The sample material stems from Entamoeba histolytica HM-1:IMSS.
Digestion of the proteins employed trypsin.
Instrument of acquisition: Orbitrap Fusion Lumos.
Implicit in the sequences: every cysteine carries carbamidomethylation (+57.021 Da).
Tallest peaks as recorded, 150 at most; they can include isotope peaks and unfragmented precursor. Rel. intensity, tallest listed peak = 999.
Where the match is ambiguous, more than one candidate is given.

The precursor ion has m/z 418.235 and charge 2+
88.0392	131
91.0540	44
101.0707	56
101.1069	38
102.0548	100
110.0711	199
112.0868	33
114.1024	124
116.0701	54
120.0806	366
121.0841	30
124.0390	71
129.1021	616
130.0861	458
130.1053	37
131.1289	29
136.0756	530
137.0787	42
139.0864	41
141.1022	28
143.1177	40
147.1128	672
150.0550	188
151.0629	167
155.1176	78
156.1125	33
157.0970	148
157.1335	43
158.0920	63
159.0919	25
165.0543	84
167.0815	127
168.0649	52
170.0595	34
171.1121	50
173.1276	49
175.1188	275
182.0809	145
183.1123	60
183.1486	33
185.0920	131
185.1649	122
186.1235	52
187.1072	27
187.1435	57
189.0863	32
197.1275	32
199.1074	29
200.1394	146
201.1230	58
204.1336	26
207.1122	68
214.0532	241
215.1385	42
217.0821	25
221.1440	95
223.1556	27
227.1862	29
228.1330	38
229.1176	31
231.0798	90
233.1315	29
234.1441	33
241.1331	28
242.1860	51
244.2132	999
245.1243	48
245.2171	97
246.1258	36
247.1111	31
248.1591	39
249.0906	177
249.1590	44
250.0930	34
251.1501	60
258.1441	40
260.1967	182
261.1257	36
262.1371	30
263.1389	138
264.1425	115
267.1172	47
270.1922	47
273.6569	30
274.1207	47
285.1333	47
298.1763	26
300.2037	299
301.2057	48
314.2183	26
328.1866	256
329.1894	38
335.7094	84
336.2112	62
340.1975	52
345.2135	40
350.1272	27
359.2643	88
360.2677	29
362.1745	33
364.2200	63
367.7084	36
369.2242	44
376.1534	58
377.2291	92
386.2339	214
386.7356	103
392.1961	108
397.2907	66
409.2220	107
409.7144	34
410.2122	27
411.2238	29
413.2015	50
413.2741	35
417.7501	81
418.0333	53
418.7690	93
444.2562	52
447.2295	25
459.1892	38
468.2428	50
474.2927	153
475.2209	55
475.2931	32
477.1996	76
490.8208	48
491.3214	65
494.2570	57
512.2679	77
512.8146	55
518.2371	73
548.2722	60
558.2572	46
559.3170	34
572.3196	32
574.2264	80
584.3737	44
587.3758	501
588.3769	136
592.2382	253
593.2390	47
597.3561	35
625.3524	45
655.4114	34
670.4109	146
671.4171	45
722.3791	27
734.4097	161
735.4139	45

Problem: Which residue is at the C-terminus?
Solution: Lysine, i.e. K.

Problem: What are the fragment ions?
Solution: 147.1128 is y1 +K, 260.1967 is y2 +I, 359.2643 is y3 +V, 474.2927 is y4 +D, 587.3758 is y5 +L, 734.4097 is y6 +M[Oxidation], 367.7084 is y6++, 249.0906 is b2 +TM[Oxidation], 362.1745 is b3 +L, 477.1996 is b4 +D, 129.1021 is y1-H2O, 130.0861 is y1-NH3, 242.1860 is y2-H2O, 670.4109 is y6-CH4SO, 335.7094 is y6-CH4SO++, 185.0920 is b2-CH4SO, 231.0798 is b2-H2O, 298.1763 is b3-CH4SO, 413.2015 is b4-CH4SO, 459.1892 is b4-H2O, 512.2679 is b5-CH4SO, 558.2572 is b5-H2O, 625.3524 is b6-CH4SO, 386.2339 is prec-CH4SO++, 409.2220 is prec-H2O++, 409.7144 is prec-NH3++, 328.1866 is int. LDV, 376.1534 is int. M[Oxidation]LD, 475.2209 is int. M[Oxidation]LDV, 88.0392 is imm(D), 101.1069 is imm(K), 130.1053 is y1-H2O isotope, 250.0930 is b2 isotope, 329.1894 is int. LDV isotope, 336.2112 is y6-CH4SO++ isotope, 360.2677 is y3 isotope, 386.7356 is prec-CH4SO++ isotope, 410.2122 is prec-NH3++ isotope, 475.2931 is y4 isotope, 588.3769 is y5 isotope, 671.4171 is y6-CH4SO isotope, 735.4139 is y6 isotope

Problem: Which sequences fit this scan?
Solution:
#1 TM[Oxidation]LDVIK, secure

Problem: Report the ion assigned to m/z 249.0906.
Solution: At m/z 249.0906 the ion is b2, which denotes the first 2 residues (TM), charge 1+.